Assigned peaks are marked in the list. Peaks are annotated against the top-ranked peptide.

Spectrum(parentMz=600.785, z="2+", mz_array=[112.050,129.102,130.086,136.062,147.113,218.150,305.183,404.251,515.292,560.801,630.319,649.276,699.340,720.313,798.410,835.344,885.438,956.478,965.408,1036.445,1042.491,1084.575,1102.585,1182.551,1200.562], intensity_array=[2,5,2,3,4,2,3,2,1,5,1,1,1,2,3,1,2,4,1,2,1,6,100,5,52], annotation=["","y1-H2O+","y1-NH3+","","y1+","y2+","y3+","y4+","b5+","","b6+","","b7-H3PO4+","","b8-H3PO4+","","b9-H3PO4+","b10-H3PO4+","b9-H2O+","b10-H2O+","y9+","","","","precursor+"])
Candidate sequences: {"ASSLRDS(+79.97)VSAK": 0.90}
PTMs: phosphorylation on S7
Calculated monoisotopic mass: 1199.5547 Da
Bonds covered: 7 of 10
Species: Exaiptasia diaphana
Measured neutral mass: 1199.555 Da
Residues the ladder does not order: A1-S2, S3-R5

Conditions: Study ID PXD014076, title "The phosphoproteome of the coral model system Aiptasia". Species sampled: Exaiptasia diaphana. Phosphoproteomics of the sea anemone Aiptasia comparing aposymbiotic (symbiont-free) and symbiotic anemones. Recorded for this sample: material: whole anemones; extract: TiO2 phosphopeptide enrichment after high pH fractionation. Digest: trypsin. Peaks come from MaxQuant's processed lists, in which most multiply charged fragments are given as 1+.